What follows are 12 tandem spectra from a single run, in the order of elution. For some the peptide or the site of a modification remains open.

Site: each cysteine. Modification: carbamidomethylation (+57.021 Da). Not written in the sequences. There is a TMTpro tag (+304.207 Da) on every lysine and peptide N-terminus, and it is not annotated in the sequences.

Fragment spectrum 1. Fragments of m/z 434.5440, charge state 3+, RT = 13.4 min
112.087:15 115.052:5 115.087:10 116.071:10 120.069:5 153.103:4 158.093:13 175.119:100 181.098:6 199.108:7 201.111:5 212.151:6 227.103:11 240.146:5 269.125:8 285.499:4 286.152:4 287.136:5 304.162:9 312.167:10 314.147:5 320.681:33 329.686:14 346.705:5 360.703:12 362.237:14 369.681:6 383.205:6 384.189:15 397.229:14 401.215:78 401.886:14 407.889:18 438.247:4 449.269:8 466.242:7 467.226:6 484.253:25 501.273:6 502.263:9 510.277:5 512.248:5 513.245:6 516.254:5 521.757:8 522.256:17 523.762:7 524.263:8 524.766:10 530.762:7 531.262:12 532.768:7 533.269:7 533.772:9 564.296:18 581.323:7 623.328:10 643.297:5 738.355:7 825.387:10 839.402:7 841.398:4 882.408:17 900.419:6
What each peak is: immonium R-NH3 (112.087), y1-NH3 (158.093), y1 (175.119), internal-PE-CO (199.108), y3++ (201.111), internal-PE (227.103), y2-H2O (286.152), y2-NH3 (287.136), y2 (304.162), y5-H3PO4++ (320.681), b4++ (360.703), b1 (362.237), y3-H2O (383.205), y3-NH3 (384.189), y3 (401.215), parent-H3PO4+++ (401.886), b2 (449.269), y4-H3PO4 (484.253), b3 (564.296)
Candidate sequences:
1. GSDRT(+79.97)PER (firm, 99%)
PTMs: phosphorylation on T5 | Theoretical neutral mass: 1300.6097 Da | Intensity explained: 53% | Bond coverage: 7 of 7 | Observed mass: 1300.610 Da | Order not shown by the fragments: none

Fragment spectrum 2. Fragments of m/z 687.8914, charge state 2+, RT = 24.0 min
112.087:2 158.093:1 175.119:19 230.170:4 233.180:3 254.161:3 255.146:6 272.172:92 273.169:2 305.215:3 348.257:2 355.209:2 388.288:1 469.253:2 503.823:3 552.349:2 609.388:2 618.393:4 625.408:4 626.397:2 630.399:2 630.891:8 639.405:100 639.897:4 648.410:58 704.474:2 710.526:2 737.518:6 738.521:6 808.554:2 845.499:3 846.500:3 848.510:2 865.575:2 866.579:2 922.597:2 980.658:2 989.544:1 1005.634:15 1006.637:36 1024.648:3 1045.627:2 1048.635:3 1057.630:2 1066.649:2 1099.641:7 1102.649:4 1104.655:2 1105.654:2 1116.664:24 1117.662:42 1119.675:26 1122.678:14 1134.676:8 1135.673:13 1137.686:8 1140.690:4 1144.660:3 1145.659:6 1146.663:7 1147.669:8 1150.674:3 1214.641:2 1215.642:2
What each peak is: immonium R-NH3 (112.087), y1-NH3 (158.093), y1 (175.119), y2-H2O (254.161), y2-NH3 (255.146), y2 (272.172), intact tag (305.215), y3-H3PO4 (355.209), y5-H3PO4 (469.253), b1 (737.518), b2 (808.554), b3 (865.575), b4 (922.597), b5-H3PO4 (1005.634)
Candidate sequences:
1. KAGGT(+79.97)PR (firm, 99%)
PTMs: phosphorylation on T5 | Theoretical neutral mass: 1373.7677 Da | Intensity explained: 25% | Bond coverage: 6 of 6 | Observed mass: 1373.768 Da | Order not shown by the fragments: none

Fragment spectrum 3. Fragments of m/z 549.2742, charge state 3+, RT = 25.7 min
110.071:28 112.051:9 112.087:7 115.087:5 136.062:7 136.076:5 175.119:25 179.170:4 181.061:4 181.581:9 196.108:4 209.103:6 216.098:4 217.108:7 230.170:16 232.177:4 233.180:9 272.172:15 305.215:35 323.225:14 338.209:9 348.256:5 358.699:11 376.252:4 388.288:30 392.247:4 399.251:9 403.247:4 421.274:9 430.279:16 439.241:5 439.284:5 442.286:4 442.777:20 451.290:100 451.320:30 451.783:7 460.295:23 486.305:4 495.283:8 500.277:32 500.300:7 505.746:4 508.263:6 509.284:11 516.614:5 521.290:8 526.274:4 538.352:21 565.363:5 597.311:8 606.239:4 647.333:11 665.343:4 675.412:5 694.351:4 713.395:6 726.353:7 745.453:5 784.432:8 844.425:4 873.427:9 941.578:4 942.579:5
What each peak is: immonium H (110.071), intact tag (305.215), y3++ (338.209), b1 (392.247), y1 (451.320), b7-H3PO4++ (505.746), parent-H3PO4+++ (516.614), b2 (521.290), y2 (538.352), b4-H3PO4 (647.333), y3 (675.412), b6-H3PO4 (873.427)
Candidate sequences:
1. SEGS(+79.97)PEHSK (firm, 99%)
PTMs: phosphorylation on S4 | Theoretical neutral mass: 1644.8006 Da | Intensity explained: 24% | Bond coverage: 5 of 8 | Observed mass: 1644.801 Da | Order not shown by the fragments: G3-E6

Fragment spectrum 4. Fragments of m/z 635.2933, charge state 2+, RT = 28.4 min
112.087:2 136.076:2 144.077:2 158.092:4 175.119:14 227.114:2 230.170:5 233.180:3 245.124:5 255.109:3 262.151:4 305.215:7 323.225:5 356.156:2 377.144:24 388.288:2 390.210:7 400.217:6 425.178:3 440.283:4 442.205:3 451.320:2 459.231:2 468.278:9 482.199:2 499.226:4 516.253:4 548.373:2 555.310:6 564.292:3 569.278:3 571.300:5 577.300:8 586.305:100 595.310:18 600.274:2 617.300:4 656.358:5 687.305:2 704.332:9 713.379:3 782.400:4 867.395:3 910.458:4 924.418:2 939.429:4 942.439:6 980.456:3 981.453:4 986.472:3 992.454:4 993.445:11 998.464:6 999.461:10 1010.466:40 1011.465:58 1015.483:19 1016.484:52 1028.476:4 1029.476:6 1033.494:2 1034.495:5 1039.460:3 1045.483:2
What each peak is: immonium R-NH3 (112.087), immonium Y (136.076), y1-NH3 (158.092), y1 (175.119), y2-NH3 (245.124), y2 (262.151), intact tag (305.215), y3 (390.210), a1 (440.283), y4-H3PO4 (459.231), b1 (468.278), y5-H3PO4 (516.253), b2 (555.310), parent-H3PO4++ (586.305), y6-H3PO4 (617.300), b3 (656.358), y7-H3PO4 (704.332), b4 (713.379), b5-H3PO4 (782.400), b6-H3PO4 (910.458)
Candidate sequences:
1. YSTGS(+79.97)QSR (firm, 99%)
PTMs: phosphorylation on S5 | Theoretical neutral mass: 1268.5723 Da | Intensity explained: 36% | Bond coverage: 7 of 7 | Observed mass: 1268.572 Da | Order not shown by the fragments: none

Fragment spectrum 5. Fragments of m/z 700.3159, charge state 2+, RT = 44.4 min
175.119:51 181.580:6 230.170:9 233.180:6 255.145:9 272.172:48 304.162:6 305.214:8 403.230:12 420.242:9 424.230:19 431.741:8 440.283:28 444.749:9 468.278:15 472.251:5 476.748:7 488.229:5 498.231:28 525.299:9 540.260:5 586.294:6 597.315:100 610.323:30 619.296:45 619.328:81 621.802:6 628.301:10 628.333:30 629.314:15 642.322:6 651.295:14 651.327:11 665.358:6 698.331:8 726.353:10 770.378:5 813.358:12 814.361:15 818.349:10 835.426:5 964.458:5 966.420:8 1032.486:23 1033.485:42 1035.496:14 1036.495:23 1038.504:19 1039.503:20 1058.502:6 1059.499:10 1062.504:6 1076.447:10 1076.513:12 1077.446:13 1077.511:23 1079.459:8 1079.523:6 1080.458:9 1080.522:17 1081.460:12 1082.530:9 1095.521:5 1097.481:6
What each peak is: y1 (175.119), y2 (304.162), intact tag (305.214), y3 (403.230), a1 (440.283), b1 (468.278), y4-H3PO4 (472.251), b2 (525.299), parent-H3PO4++ (651.327), b4-CH4SO (665.358)
Candidate sequences:
1. YGM(+15.99)GTS(+79.97)VER (fair, 80%)
2. YGM(+15.99)GT(+79.97)SVER (speculative, 10%)
Same sequence; the site is what is uncertain.
Observed mass: 1398.617 Da

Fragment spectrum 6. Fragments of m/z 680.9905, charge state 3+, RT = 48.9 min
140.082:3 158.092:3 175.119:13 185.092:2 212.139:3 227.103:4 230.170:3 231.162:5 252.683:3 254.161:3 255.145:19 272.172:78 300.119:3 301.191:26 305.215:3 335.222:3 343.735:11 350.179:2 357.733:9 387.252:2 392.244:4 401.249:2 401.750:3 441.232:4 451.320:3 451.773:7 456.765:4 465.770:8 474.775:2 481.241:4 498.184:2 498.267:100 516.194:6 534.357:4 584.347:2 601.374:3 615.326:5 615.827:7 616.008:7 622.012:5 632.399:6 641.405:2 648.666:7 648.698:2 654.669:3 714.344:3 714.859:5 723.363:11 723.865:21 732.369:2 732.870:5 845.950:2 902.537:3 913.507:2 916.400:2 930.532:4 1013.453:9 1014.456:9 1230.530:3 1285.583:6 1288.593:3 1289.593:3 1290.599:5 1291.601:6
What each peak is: y1-NH3 (158.092), y1 (175.119), internal-PS (185.092), internal-EP (227.103), b1++ (231.162), y2-H2O (254.161), y2-NH3 (255.145), y2 (272.172), internal-PSD (300.119), b3-H3PO4++ (301.191), intact tag (305.215), b3++ (350.179), b4-H3PO4++ (357.733), b5-H3PO4++ (401.249), b5-H2O++ (441.232), b6-H3PO4++ (465.770), y4-NH3 (481.241), y4 (498.267), internal-PSDTD (516.194), b3-H3PO4 (601.374), b9-H3PO4++ (615.326), b9-H3PO4++ isotope (615.827), y6 (714.344), b11-H3PO4++ (723.363), y8 (916.400), b6-H3PO4 (930.532), y9 (1013.453), y9 isotope (1014.456)
Candidate sequences:
1. RAS(+79.97)ISEPSDTDPEPR (firm, 99%)
PTMs: phosphorylation on S3 | Theoretical neutral mass: 2039.9486 Da | Intensity explained: 68% | Bond coverage: 8 of 14 | Observed mass: 2039.950 Da | Order not shown by the fragments: A2-S3, I4-E6, S8-D9, T10-D11, P12-E13

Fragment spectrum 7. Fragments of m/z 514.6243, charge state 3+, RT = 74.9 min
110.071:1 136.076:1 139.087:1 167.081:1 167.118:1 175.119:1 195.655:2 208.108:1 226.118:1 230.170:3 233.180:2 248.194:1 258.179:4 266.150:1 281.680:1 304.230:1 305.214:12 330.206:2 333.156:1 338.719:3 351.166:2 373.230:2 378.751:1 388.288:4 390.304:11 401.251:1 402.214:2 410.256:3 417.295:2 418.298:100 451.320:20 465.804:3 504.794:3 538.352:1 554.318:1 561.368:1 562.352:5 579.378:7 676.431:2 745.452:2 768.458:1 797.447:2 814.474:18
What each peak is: internal-PQ (226.118), y2-NH3++ (281.680), intact tag (305.214), y3-NH3++ (330.206), y3++ (338.719), y4-H3PO4++ (373.230), a1 (390.304), b1 (418.298), y1 (451.320), y2-H2O (561.368), y2-NH3 (562.352), y2 (579.378), y3 (676.431), y4-H3PO4 (745.452), b5-H3PO4 (768.458)
Candidate sequences:
1. LPPSS(+79.97)PQK (good, 95%)
PTMs: phosphorylation on S5 | Theoretical neutral mass: 1540.8511 Da | Intensity explained: 72% | Bond coverage: 4 of 7 | Observed mass: 1540.851 Da | Order not shown by the fragments: P2-S5

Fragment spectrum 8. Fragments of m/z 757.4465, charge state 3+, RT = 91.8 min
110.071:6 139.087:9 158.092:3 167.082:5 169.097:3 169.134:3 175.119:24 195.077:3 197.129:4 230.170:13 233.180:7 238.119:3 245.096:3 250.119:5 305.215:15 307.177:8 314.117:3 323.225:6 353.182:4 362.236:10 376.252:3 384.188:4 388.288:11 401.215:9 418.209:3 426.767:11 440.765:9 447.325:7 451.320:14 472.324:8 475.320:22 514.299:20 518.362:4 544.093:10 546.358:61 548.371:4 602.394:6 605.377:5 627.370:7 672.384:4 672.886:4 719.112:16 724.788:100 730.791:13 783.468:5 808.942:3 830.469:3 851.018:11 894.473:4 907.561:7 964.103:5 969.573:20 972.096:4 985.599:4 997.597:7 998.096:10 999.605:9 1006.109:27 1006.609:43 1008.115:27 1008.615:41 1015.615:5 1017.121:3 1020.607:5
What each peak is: y1-NH3 (158.092), y1 (175.119), intact tag (305.215), y4 (472.324), b5-H3PO4++ (602.394), y11++ (627.370), parent-H3PO4+++ (724.788), b10-H3PO4++ (851.018), b11-H3PO4++ (907.561), b12-H3PO4++ (964.103), y9 (969.573), b3-H2O (999.605)
Candidate sequences:
1. KLS(+79.97)QRPTVAELLAR (good, 90%)
PTMs: phosphorylation on S3 | Theoretical neutral mass: 2269.3168 Da | Intensity explained: 29% | Bond coverage: 4 of 13 | Observed mass: 2269.318 Da | Order not shown by the fragments: K1-S3, Q4-R5, P6-E10, L11-A13

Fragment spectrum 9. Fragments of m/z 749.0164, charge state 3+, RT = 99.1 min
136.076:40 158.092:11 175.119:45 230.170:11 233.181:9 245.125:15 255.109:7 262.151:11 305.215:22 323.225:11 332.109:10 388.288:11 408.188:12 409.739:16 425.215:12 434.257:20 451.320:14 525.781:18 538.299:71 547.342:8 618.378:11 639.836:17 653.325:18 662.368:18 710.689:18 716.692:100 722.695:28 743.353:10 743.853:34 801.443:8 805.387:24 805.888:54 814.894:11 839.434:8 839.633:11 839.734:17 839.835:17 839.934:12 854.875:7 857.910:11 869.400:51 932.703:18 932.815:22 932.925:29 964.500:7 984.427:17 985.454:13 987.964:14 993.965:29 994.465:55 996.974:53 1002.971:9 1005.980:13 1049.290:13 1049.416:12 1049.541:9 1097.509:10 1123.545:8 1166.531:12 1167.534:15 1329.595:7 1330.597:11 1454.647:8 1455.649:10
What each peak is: immonium Y (136.076), y1-NH3 (158.092), y1 (175.119), y2-NH3 (245.125), y2 (262.151), intact tag (305.215), internal-DSE (332.109), y3-NH3 (408.188), b4++ (409.739), y3 (425.215), b1 (434.257), b6-H3PO4++ (525.781), y4 (538.299), b2 (547.342), b8-H3PO4++ (639.836), y5 (653.325), b3 (662.368), b4-NH3 (801.443), b11-H3PO4++ (805.387), y7 (869.400), b5-NH3 (964.500), y8 (984.427), y9 (1097.509), y10-H3PO4 (1166.531), y10-H3PO4 isotope (1167.534), y11-H3PO4 (1329.595), y11-H3PO4 isotope (1330.597)
Candidate sequences:
1. ELDRYS(+79.97)LDSEDLYSR (firm, 99%)
PTMs: phosphorylation on S6 | Theoretical neutral mass: 2244.0272 Da | Intensity explained: 42% | Bond coverage: 12 of 14 | Observed mass: 2244.027 Da | Order not shown by the fragments: Y5-S6, S9-E10

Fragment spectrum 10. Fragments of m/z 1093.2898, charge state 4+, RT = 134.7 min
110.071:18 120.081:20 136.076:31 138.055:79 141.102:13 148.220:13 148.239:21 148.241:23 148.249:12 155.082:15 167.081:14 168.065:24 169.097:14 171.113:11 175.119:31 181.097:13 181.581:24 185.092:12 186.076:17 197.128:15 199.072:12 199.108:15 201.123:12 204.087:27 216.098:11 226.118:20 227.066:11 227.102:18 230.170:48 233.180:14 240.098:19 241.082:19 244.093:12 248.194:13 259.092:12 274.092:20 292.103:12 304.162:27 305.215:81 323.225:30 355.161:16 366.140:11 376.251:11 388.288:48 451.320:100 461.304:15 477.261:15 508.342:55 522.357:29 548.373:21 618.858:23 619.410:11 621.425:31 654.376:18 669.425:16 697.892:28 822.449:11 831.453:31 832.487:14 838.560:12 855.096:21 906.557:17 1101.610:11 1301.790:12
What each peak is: immonium F (120.081), immonium Y (136.076), internal-GDA (244.093), intact tag (305.215), y1 (451.320), y2 (522.357), b6++ (618.858), b7++ (654.376), y3 (669.425), b8++ (697.892), b11-H3PO4++ (831.453), y4 (832.487), b2 (838.560)
Candidate sequences:
1. KTPEGDASPST(+79.97)PEENETTTTSAFTIQEYFAK (tentative, 50%)
2. KTPEGDASPS(+79.97)TPEENETTTTSAFTIQEYFAK (speculative, 20%)
3. KTPEGDAS(+79.97)PSTPEENETTTTSAFTIQEYFAK (speculative, 10%)
Same sequence; the site is what is uncertain.
Observed mass: 4369.130 Da

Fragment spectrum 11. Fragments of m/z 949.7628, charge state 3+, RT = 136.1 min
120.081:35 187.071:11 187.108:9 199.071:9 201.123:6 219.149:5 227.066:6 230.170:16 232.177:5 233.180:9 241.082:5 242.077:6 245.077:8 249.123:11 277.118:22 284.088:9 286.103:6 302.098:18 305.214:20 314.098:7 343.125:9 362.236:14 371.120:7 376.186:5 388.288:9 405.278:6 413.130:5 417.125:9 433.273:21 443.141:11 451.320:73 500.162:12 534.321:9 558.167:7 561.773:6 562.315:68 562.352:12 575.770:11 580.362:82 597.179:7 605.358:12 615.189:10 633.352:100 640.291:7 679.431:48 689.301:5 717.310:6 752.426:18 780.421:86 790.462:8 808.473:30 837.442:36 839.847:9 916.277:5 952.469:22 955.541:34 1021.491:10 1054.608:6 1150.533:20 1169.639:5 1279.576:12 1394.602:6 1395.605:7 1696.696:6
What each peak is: immonium F (120.081), internal-GE (187.071), internal-ED-H2O (227.066), internal-ED (245.077), internal-FE-CO (249.123), internal-FE (277.118), internal-EDG-H2O (284.088), internal-EDG (302.098), intact tag (305.214), b1 (362.236), internal-VFE (376.186), a2 (405.278), internal-DGED (417.125), b2 (433.273), y1 (451.320), a3 (534.321), b3 (562.315), y2-H2O (562.352), y2 (580.362), a4 (605.358), b4 (633.352), y3 (679.431), a5 (752.426), b5 (780.421), y4-H2O (790.462), y4 (808.473), b6 (837.442), b7 (952.469), y5 (955.541), b8-H3PO4 (1021.491), y6 (1054.608), b9-H3PO4 (1150.533), y7 (1169.639), b10-H3PO4 (1279.576), b11-H3PO4 (1394.602), b11-H3PO4 isotope (1395.605)
Candidate sequences:
1. GAEAFGDS(+79.97)EEDGEDVFEVEK (firm, 99%)
PTMs: phosphorylation on S8 | Theoretical neutral mass: 2846.2668 Da | Intensity explained: 81% | Bond coverage: 14 of 19 | Observed mass: 2846.267 Da | Order not shown by the fragments: S8-E13

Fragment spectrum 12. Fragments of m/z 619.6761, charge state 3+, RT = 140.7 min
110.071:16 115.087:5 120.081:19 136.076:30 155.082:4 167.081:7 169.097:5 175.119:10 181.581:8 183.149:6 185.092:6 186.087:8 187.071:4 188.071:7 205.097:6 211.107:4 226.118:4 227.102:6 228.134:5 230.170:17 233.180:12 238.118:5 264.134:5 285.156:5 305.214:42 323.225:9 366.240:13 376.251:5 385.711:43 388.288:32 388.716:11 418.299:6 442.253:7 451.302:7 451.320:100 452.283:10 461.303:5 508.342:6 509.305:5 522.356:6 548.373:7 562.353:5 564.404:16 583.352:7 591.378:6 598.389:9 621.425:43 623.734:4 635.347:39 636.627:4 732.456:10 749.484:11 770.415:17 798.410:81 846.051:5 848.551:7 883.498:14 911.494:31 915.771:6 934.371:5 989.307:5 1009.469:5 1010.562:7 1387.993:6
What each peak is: immonium F (120.081), immonium Y (136.076), internal-QG (186.087), internal-VQ (228.134), internal-VQG (285.156), intact tag (305.214), y1 (451.320), b1 (452.283), b2 (509.305), y2 (564.404), y3 (621.425), b4-H3PO4 (635.347), y4-NH3 (732.456), y4 (749.484), b5-H3PO4 (798.410), y5 (848.551), b6-H3PO4 (911.494), b6 (1009.469), b7-H3PO4 (1010.562)
Candidate sequences:
1. FGGS(+79.97)YIVQGLK (firm, 99%)
PTMs: phosphorylation on S4 | Theoretical neutral mass: 1856.0094 Da | Intensity explained: 55% | Bond coverage: 7 of 10 | Observed mass: 1856.006 Da | Order not shown by the fragments: G3-I6

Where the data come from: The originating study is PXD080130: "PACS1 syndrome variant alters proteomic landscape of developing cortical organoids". The sample under study is from Homo sapiens. Experimental condition: material: cortical organoids. Peptides were generated by digestion with trypsin. For these measurements the instrument was Orbitrap Fusion Lumos and fragmentation was done by HCD.